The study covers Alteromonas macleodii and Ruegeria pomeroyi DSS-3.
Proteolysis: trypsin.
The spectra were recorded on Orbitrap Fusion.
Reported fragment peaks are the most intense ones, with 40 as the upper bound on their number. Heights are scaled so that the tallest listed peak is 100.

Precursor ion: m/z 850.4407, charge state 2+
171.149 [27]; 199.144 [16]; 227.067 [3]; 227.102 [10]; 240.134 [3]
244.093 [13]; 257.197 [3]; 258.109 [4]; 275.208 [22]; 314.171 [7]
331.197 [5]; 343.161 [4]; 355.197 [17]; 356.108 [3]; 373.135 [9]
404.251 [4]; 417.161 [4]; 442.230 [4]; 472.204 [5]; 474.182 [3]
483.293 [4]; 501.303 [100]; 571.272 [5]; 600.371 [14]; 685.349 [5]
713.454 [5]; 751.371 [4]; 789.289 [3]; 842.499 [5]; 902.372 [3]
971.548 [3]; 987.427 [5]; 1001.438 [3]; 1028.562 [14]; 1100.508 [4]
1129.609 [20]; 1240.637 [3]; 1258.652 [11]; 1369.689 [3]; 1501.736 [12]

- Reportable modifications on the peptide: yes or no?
  None to report.

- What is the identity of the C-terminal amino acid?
  Lysine, symbol K.

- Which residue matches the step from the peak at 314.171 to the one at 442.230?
  Gap of 128.059 observed, consistent with residue mass 128.059 for glutamine (Q).

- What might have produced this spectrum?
  - VVDQETGEEIVPEKK | 0.99

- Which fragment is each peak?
  275.208 is y2 | 404.251 is y3 | 501.303 is y4 | 600.371 is y5 | 713.454 is y6 | 842.499 is y7 | 971.548 is y8 | 1028.562 is y9 | 1129.609 is y10 | 1258.652 is y11 | 1501.736 is y13 | 751.371 is y13^2+ | 199.144 is b2 | 314.171 is b3 | 442.230 is b4 | 571.272 is b5 | 987.427 is b9 | 1100.508 is b10 | 257.197 is y2-H2O | 483.293 is y4-H2O | 1240.637 is y11-H2O | 1369.689 is y12-NH3 | 685.349 is y12-NH3^2+ | 171.149 is a2 | 227.102 is int. PE | 244.093 is int. DQ | 258.109 is int. QE | 343.161 is int. VDQ | 355.197 is int. PEK | 373.135 is int. DQE | 417.161 is int. ETGE | 472.204 is int. VDQE | 474.182 is int. DQET

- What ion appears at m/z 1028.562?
  You are looking at y9 at m/z 1028.562, which corresponds to the last 9 residues (GEEIVPEKK), charge 1+.